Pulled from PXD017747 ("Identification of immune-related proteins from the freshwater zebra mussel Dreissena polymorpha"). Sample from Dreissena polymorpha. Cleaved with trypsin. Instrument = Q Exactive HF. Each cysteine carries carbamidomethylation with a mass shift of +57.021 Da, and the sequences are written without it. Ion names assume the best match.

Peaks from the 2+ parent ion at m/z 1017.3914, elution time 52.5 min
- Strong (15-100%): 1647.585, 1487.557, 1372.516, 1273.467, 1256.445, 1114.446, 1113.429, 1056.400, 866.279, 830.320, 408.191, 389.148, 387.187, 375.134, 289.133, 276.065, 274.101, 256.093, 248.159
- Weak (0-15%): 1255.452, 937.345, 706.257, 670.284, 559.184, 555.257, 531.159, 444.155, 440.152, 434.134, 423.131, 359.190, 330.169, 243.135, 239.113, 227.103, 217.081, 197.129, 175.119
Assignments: b3-H2O = 256.093 | y10 = 1273.467 | y9 = 1113.429 | b3 = 274.101 | y13 = 1647.585 | internal-CD = 276.065 | y2 = 248.159 | y6 = 830.320 | y12 = 1487.557 | y8 = 1056.400 | y3 = 408.191 | b4 = 387.187 | y10-NH3 = 1256.445 | y11 = 1372.516 | internal-CDV = 375.134 | internal-ICD = 389.148 | internal-CK = 289.133 | internal-CGPE = 444.155 | y4 = 555.257 | a4 = 359.190 | internal-CDF = 423.131 | internal-EI = 243.135 | internal-PE = 227.103 | y5 = 670.284 | y10-H2O = 1255.452 | internal-SE = 217.081
Rank 1: GSEICDVCGPECDFCKT - 99%
Modifications: only the fixed ones
Chemical formula: C80H124N22O32S4
Explained intensity: 85%
Bond coverage: 12 of 16
Source protein: Uncharacterized protein (DPMN_036568, A0A9D4M9N4)
Protein positions: 773-789
Protein's organism: Dreissena polymorpha
Precursor neutral mass: 2032.768 Da